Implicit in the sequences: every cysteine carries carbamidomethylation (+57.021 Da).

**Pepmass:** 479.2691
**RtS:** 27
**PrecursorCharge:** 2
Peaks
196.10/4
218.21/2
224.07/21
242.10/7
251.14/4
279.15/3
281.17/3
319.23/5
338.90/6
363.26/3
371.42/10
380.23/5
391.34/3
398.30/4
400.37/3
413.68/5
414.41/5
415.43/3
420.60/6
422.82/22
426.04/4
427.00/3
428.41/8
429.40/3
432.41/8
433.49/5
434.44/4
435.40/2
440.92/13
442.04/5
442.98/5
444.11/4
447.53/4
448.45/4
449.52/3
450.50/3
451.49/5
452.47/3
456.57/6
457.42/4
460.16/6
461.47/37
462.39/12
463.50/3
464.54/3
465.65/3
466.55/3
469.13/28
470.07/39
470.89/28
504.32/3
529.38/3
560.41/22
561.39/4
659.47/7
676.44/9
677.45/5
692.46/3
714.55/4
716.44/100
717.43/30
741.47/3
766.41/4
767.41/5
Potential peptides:
1. (ac)-AQGVQLTAK [85%]
Chemical formula: C41H72N12O14
Theoretical neutral mass: 956.5291 Da
Explained intensity: 48%
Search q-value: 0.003
Observed mass: 956.524 Da
Labelled peaks: 218.21: y2, 224.07: b2-H2O, 242.10: b2, 281.17: b3-H2O, 319.23: y3, 380.23: b4-H2O, 398.30: b4, 422.82: y8++, 432.41: y4, 470.07: prec-H2O++, 560.41: y5, 561.39: y5 13C, 659.47: y6, 716.44: y7, 717.43: y7 13C

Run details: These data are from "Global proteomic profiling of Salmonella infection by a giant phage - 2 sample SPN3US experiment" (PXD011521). Cells pelleted and boiled in SDS buffer; SDS-PAGE with six gel slices per lane; TCEP reduction, iodoacetamide alkylation, trypsin digestion; label-free HPLC-ESI-MS/MS on an LTQ Orbitrap Velos Pro. Protease used: trypsin. Instrument for these spectra: LTQ Orbitrap Velos. Fragment tolerance: 0.5 m/z.